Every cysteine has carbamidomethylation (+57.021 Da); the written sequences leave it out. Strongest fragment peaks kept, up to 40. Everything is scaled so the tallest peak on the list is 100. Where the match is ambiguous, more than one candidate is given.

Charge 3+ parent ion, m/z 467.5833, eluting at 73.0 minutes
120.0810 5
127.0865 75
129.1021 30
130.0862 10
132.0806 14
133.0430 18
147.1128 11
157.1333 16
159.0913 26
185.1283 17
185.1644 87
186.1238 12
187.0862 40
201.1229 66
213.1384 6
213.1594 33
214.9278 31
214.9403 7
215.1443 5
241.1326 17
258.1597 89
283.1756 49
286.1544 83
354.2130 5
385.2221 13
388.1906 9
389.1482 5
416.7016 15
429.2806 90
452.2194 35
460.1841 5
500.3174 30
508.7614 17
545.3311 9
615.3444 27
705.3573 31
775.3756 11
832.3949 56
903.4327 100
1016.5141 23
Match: VWVIAGCDAPGKK
Chance of being right: 99%
Molecular formula: C63H101N17O17S
Error: -0.1 ppm
Backbone bonds with an ion: 9 of 12
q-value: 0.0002
Source protein: Hydroxylamine reductase (hcp, B9LA15)
Residues: 318-330
Residues whose order the peaks leave open: V1-W2, P10-K12
Ions assigned:
ion	m/z
y9	903.4327
y4	429.2806
a2	258.1597
int VI-CO	185.1644
b2	286.1544
y8	832.3949
int PGK	283.1756
y9²⁺	452.2194
int VI	213.1594
y5	500.3174
y1-H2O	129.1021
y6	615.3444
Imm-W	159.0913
y10	1016.5141
Imm-C(cam)	133.0430
y10²⁺	508.7614
int IA	185.1283
int IA-CO	157.1333
y8²⁺	416.7016
b3	385.2221
int GK	186.1238
y1	147.1128
y7	775.3756
y1-NH3	130.0862
y7²⁺	388.1906
int APGK	354.2130
y4²⁺	215.1443

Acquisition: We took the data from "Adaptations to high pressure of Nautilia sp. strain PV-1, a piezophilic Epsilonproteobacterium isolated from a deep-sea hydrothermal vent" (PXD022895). The biological material was derived from Nautilia sp. PV-1. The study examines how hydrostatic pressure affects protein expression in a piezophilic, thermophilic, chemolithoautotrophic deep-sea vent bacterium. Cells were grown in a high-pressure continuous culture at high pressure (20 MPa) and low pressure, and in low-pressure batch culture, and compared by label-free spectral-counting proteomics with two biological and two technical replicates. Conditions of this sample: strain: PV-1; material: cells; genome: NZ_CP026530. Cleaved with trypsin. MS used: Q Exactive HF.